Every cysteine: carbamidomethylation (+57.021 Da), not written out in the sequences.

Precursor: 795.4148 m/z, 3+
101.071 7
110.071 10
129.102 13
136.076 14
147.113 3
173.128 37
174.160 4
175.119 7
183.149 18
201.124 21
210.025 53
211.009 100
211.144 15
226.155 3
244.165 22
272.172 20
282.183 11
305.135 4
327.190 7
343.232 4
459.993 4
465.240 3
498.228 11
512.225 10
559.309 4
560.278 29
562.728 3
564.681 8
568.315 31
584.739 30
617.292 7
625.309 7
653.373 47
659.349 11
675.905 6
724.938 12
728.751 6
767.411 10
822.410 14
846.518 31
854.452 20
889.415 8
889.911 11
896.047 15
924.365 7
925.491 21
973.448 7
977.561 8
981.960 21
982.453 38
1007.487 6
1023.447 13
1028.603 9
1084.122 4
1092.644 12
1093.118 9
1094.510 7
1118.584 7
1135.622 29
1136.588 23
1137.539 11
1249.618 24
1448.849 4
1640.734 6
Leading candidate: SEQNEAHQVLLPLASNPANVPR
Match confidence: 90%
Modifications: none
Formula: C102H166N32O34
Calculated monoisotopic mass: 2383.2244 Da
Error: -0.8 ppm
Protein's organism: Toxoplasma gondii
Residues whose order the peaks leave open: S1-V9, P12-L13, P17-V20
Interpreted peaks: y6 = 653.37, y11(2+) = 568.32, y11 = 1135.62, b11 = 1249.62, y9 = 925.49, y8 = 854.45, y2 = 272.17, b9 = 1023.45, internal PLA = 282.18, immonium H = 110.07, y7 = 767.41, b9(2+) = 512.23, y1 = 175.12, y11-NH3 = 1118.58, y6(2+) = 327.19, immonium Q = 101.07, b11(2+) = 625.31, y11-H2O(2+) = 559.31

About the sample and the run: Sample source (organism): Toxoplasma gondii RH. Recorded for this sample: strain: RH Δku80 TATi; material: tachyzoites; treatment: biotin; dose: 150 µM; time: 24 h; medium: ED1 medium in human foreskin fibroblasts; extract: streptavidin pulldown. The peptides result from digestion with trypsin. Measured on Q Exactive.